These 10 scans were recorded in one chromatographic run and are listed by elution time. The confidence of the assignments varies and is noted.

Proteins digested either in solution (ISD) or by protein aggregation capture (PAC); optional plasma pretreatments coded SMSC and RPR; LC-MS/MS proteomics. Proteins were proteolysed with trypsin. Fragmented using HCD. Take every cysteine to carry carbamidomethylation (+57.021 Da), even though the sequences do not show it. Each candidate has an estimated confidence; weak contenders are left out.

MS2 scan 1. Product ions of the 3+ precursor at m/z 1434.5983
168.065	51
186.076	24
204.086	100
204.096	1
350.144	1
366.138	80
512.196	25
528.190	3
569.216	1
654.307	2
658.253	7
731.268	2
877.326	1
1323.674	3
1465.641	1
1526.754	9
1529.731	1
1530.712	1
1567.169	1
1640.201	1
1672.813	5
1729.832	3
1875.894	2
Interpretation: no reliable match
Neutral mass: 4300.773 Da

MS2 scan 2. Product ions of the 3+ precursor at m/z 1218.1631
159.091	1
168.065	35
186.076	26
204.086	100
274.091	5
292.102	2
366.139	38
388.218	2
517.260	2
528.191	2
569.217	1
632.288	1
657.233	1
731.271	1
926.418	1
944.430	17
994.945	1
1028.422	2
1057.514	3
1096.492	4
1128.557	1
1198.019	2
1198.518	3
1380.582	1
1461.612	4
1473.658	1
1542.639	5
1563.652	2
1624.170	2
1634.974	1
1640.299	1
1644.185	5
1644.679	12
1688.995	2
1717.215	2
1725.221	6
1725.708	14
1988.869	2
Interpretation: WNNTGCQALPSQDEGPSK carrying about 1664 Da of N-glycan of unsettled composition - 90%
Neutral mass: 3651.467 Da
Peaks accounted for: 159.091 W immonium, 168.065 ox HexNAc-2H2O, 186.076 ox HexNAc-H2O, 204.086 ox HexNAc, 366.139 ox HexHexNAc, 388.218 y4, 517.260 y5, 528.191 ox Hex2HexNAc, 632.288 y6, 926.418 y9-H2O, 944.430 y9, 994.945 Y0^2, 1028.422 b9-NH3, 1057.514 y10, 1128.557 y11, 1198.019 Y2^2, 1198.518 Y2^2 isotope, 1473.658 y14, 1988.869 Y0

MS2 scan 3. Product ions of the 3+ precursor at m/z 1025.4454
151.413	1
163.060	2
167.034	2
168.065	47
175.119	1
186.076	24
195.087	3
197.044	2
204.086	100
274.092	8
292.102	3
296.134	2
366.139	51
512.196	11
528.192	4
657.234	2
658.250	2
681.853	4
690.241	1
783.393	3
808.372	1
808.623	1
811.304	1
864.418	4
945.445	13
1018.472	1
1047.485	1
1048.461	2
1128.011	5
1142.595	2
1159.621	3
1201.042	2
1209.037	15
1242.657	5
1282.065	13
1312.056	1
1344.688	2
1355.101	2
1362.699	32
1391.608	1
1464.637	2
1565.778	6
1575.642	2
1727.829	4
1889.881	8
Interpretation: GHTLTLNFTR plus an N-glycan near 1915 Da; its composition is open - 90%
Neutral mass: 3073.314 Da
Peaks accounted for: 168.065 ox HexNAc-2H2O, 175.119 y1, 186.076 ox HexNAc-H2O, 195.087 b2, 204.086 ox HexNAc, 296.134 b3, 366.139 ox HexHexNAc, 512.196 ox HexHexNAcFuc, 528.192 ox Hex2HexNAc, 681.853 Y1^2, 783.393 Y2^2, 864.418 Y3^2, 945.445 Y4^2, 1159.621 Y0, 1362.699 Y1, 1565.778 Y2, 1727.829 Y3, 1889.881 Y4

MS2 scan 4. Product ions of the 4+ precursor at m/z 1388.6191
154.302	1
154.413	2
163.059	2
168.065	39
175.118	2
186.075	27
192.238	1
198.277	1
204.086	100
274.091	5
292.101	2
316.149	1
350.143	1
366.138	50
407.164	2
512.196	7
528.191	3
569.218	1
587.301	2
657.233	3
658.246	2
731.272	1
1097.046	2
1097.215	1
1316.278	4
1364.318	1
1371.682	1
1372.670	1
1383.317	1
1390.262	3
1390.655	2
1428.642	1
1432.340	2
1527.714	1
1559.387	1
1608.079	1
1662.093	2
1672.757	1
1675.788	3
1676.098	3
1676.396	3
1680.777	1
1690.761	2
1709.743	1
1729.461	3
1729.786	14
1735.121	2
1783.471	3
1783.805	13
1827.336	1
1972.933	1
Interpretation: unknown
Neutral mass: 5550.447 Da

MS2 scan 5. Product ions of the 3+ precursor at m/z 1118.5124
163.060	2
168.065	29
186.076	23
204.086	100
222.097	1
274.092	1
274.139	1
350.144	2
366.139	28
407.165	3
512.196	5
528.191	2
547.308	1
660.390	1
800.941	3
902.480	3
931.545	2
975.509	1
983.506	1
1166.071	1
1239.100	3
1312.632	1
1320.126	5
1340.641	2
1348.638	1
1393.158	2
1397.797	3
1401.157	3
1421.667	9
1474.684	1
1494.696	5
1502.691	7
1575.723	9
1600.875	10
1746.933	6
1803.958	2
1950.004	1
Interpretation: VPGNVTAVLGETLK, glycosylated (about 1956 Da of glycan, composition uncertain) - 90%
Neutral mass: 3352.515 Da
Peaks accounted for: 168.065 ox HexNAc-2H2O, 186.076 ox HexNAc-H2O, 204.086 ox HexNAc, 366.139 ox HexHexNAc, 512.196 ox HexHexNAcFuc, 528.191 ox Hex2HexNAc, 547.308 y5, 660.390 y6, 800.941 Y1^2, 902.480 Y2^2, 931.545 y9, 975.509 Y2+Fuc^2, 983.506 Y3^2, 1397.797 Y0, 1600.875 Y1, 1746.933 Y1+Fuc, 1803.958 Y2, 1950.004 Y2+Fuc

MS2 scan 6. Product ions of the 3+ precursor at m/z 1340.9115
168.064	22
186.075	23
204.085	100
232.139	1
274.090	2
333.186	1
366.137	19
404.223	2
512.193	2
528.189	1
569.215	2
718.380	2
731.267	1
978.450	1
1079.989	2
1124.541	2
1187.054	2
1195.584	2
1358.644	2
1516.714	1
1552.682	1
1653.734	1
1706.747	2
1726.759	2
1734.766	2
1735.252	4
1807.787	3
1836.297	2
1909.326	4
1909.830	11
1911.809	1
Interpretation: no peptide assigned
Neutral mass: 4019.713 Da

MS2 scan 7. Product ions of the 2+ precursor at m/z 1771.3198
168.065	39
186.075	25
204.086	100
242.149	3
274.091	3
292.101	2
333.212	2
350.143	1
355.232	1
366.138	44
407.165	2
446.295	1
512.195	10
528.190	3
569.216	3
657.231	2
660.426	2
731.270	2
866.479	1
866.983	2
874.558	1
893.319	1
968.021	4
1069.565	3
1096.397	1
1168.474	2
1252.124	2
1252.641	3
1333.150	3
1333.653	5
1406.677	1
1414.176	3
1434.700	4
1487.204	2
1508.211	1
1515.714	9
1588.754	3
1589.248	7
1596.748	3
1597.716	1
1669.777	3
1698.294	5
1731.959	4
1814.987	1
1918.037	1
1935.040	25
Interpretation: LQLSNGNMTLTLLSVK plus an N-glycan near 1810 Da; its composition is open - 90%
Neutral mass: 3540.625 Da
Peaks accounted for: 168.065 ox HexNAc-2H2O, 186.075 ox HexNAc-H2O, 204.086 ox HexNAc, 242.149 b2, 333.212 y3, 355.232 b3, 366.138 ox HexHexNAc, 446.295 y4, 512.195 ox HexHexNAcFuc, 528.190 ox Hex2HexNAc, 660.426 y6, 866.479 Y0^2, 866.983 Y0^2 isotope, 874.558 y8, 968.021 Y1^2, 1069.565 Y2^2, 1731.959 Y0, 1935.040 Y1

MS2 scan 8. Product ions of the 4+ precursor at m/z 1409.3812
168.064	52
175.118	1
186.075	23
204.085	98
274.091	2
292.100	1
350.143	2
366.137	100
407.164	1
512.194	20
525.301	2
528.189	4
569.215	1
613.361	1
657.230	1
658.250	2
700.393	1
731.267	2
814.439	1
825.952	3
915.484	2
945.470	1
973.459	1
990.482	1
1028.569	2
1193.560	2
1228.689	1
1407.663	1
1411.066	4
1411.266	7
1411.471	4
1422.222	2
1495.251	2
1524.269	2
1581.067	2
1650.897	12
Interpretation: SN[Glycan:HexNAc7Hex7Fuc1NeuAc1]YTPITNVPPEVTVLTNSPVELR with an M+1 precursor - 90%
Modified residues: an N-glycan of composition HexNAc7Hex7Fuc1NeuAc1 on N2 | Chemical formula: C232H378N38O121 | Neutral mass: 5633.496 Da (M+1 peak)
Peaks accounted for: 168.064 ox HexNAc-2H2O, 175.118 y1, 186.075 ox HexNAc-H2O, 204.085 ox HexNAc, 274.091 ox NeuAc-H2O, 292.100 ox NeuAc, 366.137 ox HexHexNAc, 512.194 ox HexHexNAcFuc, 525.301 internal-PITNV, 528.189 ox Hex2HexNAc, 613.361 y5, 657.230 ox HexHexNAcNeuAc, 700.393 y6, 814.439 y7, 825.952 y15^2, 915.484 y8, 973.459 b9-NH3, 990.482 b9, 1028.569 y9, 1228.689 y11, 1422.222 Y1^2, 1495.251 Y1+Fuc^2, 1650.897 y15

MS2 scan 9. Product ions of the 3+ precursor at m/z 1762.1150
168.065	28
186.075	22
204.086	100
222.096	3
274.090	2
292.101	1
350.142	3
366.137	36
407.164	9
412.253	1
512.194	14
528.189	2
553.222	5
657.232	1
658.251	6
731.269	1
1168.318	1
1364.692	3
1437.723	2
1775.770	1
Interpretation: no reliable match
Neutral mass: 5283.323 Da

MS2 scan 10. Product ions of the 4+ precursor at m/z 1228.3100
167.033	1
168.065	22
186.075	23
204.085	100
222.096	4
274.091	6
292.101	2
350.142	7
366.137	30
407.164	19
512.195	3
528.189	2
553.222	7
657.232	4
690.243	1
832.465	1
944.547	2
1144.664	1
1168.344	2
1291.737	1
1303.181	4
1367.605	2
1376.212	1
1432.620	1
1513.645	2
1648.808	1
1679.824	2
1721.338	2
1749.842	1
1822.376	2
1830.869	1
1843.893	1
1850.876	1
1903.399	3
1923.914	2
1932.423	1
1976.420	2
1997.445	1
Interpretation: no peptide assigned
Neutral mass: 4909.211 Da